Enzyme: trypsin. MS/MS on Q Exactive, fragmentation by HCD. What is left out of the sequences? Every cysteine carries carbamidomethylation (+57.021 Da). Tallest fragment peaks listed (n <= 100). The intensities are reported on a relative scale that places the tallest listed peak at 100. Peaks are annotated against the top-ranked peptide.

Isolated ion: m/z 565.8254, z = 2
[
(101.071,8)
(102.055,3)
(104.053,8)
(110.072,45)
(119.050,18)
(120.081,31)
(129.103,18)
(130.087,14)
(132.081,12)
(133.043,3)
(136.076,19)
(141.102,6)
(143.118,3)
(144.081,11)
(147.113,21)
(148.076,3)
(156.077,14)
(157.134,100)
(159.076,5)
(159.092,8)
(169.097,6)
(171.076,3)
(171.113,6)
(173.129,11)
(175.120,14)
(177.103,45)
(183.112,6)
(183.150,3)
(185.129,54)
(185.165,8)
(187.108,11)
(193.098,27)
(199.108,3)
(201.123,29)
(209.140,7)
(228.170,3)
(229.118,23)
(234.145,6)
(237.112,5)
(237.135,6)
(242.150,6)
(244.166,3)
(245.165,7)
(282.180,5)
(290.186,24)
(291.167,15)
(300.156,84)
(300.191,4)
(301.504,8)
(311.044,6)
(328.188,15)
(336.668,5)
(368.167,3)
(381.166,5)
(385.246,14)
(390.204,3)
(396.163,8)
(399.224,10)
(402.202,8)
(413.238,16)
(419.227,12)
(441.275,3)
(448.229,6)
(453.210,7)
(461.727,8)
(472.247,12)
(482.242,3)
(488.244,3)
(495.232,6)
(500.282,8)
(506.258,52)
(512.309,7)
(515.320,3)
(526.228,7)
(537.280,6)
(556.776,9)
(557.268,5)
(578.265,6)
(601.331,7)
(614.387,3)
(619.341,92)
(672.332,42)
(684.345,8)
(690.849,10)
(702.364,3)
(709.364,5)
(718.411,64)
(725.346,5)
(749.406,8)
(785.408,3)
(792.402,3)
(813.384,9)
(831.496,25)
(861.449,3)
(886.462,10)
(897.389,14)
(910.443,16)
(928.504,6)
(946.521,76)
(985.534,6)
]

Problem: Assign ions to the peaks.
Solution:
m/z 147.11: y(1)
m/z 234.15: y(2)
m/z 291.17: y(3)
m/z 419.23: y(4)
m/z 506.26: y(5)
m/z 619.34: y(6)
m/z 718.41: y(7)
m/z 831.50: y(8)
m/z 946.52: y(9)
m/z 185.13: b(2)
m/z 300.16: b(3)
m/z 413.24: b(4)
m/z 512.31: b(5)
m/z 129.10: y(1)-H2O
m/z 130.09: y(1)-NH3
m/z 402.20: y(4)-NH3
m/z 488.24: y(5)-H2O
m/z 601.33: y(6)-H2O
m/z 928.50: y(9)-H2O
m/z 157.13: a(2)
m/z 385.25: a(4)
m/z 173.13: LS-CO internal
m/z 183.11: LS-H2O internal
m/z 201.12: LS internal
m/z 229.12: LD internal
m/z 282.18: VLS-H2O internal
m/z 300.19: VLS internal
m/z 328.19: DLV internal
m/z 441.28: LDLV internal
m/z 101.07: imm(Q)

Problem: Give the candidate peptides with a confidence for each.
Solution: ALDLVLSQGSK
Certainty: 99%